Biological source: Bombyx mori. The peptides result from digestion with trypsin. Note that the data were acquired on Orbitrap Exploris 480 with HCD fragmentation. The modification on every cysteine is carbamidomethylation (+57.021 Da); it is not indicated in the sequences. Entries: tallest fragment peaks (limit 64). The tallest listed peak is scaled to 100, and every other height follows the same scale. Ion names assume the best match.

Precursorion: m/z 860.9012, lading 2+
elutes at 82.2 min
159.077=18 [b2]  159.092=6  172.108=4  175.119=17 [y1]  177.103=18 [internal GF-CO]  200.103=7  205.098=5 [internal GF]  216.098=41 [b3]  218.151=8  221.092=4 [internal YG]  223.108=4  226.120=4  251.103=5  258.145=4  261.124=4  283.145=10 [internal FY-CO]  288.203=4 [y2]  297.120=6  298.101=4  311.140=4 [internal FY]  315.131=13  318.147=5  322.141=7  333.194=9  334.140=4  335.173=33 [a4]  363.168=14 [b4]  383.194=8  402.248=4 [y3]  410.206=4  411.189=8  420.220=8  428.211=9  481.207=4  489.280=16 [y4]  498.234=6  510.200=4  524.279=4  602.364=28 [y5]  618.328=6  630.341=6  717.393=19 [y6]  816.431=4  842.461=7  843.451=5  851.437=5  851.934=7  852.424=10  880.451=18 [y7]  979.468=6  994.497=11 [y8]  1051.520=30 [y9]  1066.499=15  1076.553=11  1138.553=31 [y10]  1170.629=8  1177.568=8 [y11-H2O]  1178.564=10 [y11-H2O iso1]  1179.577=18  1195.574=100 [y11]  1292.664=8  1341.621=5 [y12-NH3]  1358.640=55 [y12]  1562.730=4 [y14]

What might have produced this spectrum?
SAGFYGSGNYDLSNLR
Confidence: 99%

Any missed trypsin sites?
No site was missed.